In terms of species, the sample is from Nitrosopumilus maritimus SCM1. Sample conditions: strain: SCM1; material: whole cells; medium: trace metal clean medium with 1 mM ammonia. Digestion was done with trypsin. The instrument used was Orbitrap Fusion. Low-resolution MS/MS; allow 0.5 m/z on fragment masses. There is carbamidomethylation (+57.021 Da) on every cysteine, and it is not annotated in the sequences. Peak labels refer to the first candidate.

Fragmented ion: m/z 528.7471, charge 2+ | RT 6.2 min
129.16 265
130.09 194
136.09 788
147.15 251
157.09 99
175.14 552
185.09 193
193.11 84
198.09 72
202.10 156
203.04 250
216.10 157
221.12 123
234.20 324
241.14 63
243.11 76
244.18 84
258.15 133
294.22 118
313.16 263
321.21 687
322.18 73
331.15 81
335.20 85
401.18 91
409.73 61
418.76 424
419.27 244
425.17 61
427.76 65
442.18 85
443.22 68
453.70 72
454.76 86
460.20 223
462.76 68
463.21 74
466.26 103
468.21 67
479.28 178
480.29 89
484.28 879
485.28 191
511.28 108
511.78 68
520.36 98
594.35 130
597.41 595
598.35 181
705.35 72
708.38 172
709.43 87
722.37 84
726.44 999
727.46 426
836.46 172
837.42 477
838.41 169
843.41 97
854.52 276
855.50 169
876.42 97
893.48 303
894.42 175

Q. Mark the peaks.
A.
- y6, 726.44
- y4, 484.28
- Y immonium, 136.09
- y3, 321.21
- y5, 597.41
- a2, 175.14
- y7-NH3, 837.42
- y6 13C, 727.46
- y2, 234.20
- y7, 854.52
- y1-H2O, 129.16
- b3-H2O, 313.16
- y1, 147.15
- b2, 203.04
- b4, 460.20
- b2-H2O, 185.09
- y4 13C, 485.28
- y5 13C, 598.35
- y6-H2O or a6, 708.38
- y7-H2O, 836.46
- y7 13C, 855.50
- y7-NH3 13C, 838.41
- y4-H2O, 466.26
- b4-H2O, 442.18
- b3, 331.15
- y7^2+, 427.76

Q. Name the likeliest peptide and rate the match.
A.
#1 DSQEIYSSK, probability 99%